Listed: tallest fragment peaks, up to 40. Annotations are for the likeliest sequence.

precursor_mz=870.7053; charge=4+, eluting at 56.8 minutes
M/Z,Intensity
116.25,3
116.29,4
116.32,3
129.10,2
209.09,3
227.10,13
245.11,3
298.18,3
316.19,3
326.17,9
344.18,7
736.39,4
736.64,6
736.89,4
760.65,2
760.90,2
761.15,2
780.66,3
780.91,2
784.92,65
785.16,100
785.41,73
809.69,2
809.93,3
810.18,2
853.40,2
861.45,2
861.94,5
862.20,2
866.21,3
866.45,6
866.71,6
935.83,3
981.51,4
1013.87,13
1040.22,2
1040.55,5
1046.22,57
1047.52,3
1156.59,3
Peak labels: 935.83 y25+++, 981.51 y26+++, 1013.87 y27+++, 1046.22 y28+++, 784.92 y28++++, 809.69 y29++++, 245.11 b2+, 344.18 b3+, 861.45 b8+, 227.10 b2-H2O+, 326.17 b3-H2O+, 316.19 a3+, 866.21 precursor-H2O++++, 866.45 precursor-NH3++++, 298.18 TVP internal, 785.16 y28++++ 13C, 785.41 y28++++ 13C2, 809.93 y29++++ 13C, 810.18 y29++++ 13C2, 866.71 precursor-NH3++++ 13C
Suggested sequence: (+42.01)-TTVPPHSVQVHTTTHRYEAGVVPPARFEAPR, 60%
Precursor neutral mass: 3478.792 Da

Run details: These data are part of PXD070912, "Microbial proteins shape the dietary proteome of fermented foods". Experimental condition: material: tempeh; extract: SDS lysate, S-Trap tryptic peptides. Protease for the digest: trypsin. The spectra come from Orbitrap Exploris 480, and fragmentation was by HCD.